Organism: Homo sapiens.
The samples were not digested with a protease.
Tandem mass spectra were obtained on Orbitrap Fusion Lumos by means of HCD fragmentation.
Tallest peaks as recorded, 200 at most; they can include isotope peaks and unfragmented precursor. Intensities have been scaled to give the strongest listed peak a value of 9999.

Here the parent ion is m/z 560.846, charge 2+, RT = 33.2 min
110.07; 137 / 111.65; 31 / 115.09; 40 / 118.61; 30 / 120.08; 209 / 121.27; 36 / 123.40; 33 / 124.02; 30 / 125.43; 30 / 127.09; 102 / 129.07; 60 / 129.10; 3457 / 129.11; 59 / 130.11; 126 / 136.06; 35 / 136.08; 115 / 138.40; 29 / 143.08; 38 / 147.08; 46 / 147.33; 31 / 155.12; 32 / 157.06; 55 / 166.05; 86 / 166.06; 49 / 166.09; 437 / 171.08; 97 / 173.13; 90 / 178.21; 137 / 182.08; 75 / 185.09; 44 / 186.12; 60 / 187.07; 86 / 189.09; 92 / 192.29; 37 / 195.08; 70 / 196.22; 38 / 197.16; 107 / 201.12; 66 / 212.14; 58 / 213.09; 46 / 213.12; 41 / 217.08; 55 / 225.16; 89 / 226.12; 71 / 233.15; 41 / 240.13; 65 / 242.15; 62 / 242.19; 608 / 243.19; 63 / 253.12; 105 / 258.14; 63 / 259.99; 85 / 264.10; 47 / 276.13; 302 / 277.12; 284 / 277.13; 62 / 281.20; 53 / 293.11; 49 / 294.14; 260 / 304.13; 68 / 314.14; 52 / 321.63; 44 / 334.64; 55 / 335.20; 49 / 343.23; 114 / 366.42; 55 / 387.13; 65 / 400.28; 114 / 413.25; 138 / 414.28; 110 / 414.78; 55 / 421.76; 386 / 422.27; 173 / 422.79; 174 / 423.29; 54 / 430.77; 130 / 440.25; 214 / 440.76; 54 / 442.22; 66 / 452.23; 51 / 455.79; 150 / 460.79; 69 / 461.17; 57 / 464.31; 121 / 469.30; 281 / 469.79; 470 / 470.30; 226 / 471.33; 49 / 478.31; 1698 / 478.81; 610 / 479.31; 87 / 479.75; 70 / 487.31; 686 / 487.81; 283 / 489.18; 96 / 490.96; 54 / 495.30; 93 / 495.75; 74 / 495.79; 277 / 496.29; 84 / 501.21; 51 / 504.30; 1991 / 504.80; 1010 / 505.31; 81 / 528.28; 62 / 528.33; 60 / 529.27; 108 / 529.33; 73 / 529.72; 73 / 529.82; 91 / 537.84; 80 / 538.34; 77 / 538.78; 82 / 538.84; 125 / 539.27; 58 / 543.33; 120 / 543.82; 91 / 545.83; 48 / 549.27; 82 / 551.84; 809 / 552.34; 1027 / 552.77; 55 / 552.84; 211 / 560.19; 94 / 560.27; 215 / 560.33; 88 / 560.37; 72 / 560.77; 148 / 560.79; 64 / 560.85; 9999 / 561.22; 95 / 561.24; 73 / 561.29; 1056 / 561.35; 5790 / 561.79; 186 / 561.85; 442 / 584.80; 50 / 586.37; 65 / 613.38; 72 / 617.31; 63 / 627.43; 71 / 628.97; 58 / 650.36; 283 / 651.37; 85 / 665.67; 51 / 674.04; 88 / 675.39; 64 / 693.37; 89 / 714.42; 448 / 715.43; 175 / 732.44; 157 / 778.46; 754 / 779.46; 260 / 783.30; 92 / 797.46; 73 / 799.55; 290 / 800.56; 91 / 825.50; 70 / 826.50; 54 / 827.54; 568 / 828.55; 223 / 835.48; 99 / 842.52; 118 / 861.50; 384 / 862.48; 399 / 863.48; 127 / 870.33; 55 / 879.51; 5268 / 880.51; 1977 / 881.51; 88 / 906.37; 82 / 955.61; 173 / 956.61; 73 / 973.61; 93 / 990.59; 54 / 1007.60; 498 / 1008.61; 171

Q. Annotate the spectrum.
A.
560.85	p²⁺
879.51	y7
504.30	y8²⁺
880.51	y7+i
478.31	b8²⁺
552.34	p-NH3²⁺
504.80	y8²⁺+i
551.84	p-H2O²⁺
778.46	y6
478.81	b8²⁺+i
242.19	b2
827.54	b7
1007.60	y8
469.79	b8-NH3²⁺
166.09	y1
862.48	y7-NH3
861.50	y7-H2O
276.13	y2-H2O
799.55	a7
277.12	y2-NH3
650.36	y5
469.30	b8-H2O²⁺
495.79	y8-NH3²⁺
779.46	y6+i
294.14	y2
470.30	b8-NH3²⁺+i
828.55	b7+i
440.25	y7²⁺
552.84	p-NH3²⁺+i
120.08	imm F
955.61	b8
1008.61	y8+i
863.48	y7-NH3+i
343.23	b3
414.28	b7²⁺
495.30	y8-H2O²⁺
800.56	a7+i
173.13	int. SI-CO
225.16	b2-NH3
881.51	y7+2i
479.31	b8²⁺+2i
651.37	y5+i
496.29	y8-NH3²⁺+i
505.31	y8²⁺+2i
956.61	b8+i
627.43	b5
201.12	int. SI
243.19	b2+i
242.15	int. IQ
277.13	y2-H2O+i
414.78	b7²⁺+i
440.76	y7²⁺+i
471.33	b4

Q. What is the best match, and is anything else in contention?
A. IKTKRSIQF - 0.99

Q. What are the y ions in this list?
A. y1, y2, y5, y6, y7 and y8.

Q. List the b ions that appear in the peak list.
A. b2, b3, b4, b5, b7 and b8.